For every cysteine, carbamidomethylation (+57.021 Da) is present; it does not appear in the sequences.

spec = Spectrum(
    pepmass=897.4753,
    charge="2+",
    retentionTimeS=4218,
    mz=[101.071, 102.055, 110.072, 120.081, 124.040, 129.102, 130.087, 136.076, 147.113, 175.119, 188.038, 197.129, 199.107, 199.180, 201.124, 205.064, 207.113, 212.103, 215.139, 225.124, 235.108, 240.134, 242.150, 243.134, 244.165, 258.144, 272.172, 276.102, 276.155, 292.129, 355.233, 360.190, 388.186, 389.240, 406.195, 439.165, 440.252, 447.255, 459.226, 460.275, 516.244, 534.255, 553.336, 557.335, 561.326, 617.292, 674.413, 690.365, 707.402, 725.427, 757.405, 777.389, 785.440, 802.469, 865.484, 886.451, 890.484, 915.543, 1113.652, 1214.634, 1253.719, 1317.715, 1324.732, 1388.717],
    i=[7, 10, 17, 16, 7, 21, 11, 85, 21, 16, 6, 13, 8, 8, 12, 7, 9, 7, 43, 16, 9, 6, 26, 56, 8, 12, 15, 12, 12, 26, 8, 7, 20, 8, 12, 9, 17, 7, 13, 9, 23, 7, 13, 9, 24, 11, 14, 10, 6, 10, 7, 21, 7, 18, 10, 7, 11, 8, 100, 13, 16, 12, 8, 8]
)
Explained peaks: 1113.652 y10 | 136.076 imm. Y | 243.134 b2 | 215.139 a2 | 242.150 internal IQ | 292.129 internal YAG | 561.326 y5 | 516.244 b5-H2O | 129.102 y1-H2O | 147.113 y1 | 388.186 b3-H2O | 802.469 y7 | 440.252 internal PTIQ | 225.124 b2-H2O | 674.413 y6 | 459.226 b4-H2O | 553.336 internal PTIQI | 258.144 y2-H2O | 276.155 y2 | 1317.715 y12 | 276.102 internal AGM[Oxidation] | 406.195 b3 | 130.087 y1-NH3 | 617.292 b6-CH4SO | 102.055 a1 | 460.275 y4 | 557.335 y10²⁺ | 235.108 internal YA | 439.165 internal YAGM[Oxidation] | 207.113 internal YA-CO | 389.240 y3 | 199.107 internal PT | 355.233 internal IQI | 915.543 y8 | 534.255 b5 | 785.440 y7-NH3 | 101.071 imm. Q | 205.064 internal GM[Oxidation]
Possible sequences:
1. ELYAGM[Oxidation]PTIQITALEK (99%)
Chemical formula: C80H132N18O26S
Theoretical neutral mass: 1792.9281 Da
Mass error: +4.4 ppm
Intensity explained: 73%
Cleavages seen: 13 of 15
Source protein: HEAT repeat-containing protein 1 (HEATR1, Q9H583)
Residues: 1094-1109
Taxon: Homo sapiens

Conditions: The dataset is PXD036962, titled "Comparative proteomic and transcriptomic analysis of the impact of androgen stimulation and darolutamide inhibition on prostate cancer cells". The sample was prepared from Homo sapiens. Sample details: strain: VCaP; material: prostate cancer cell line. Proteins were cut into peptides with trypsin. The peptide ions were fragmented by HCD; the mass spectrometer was Q Exactive Plus.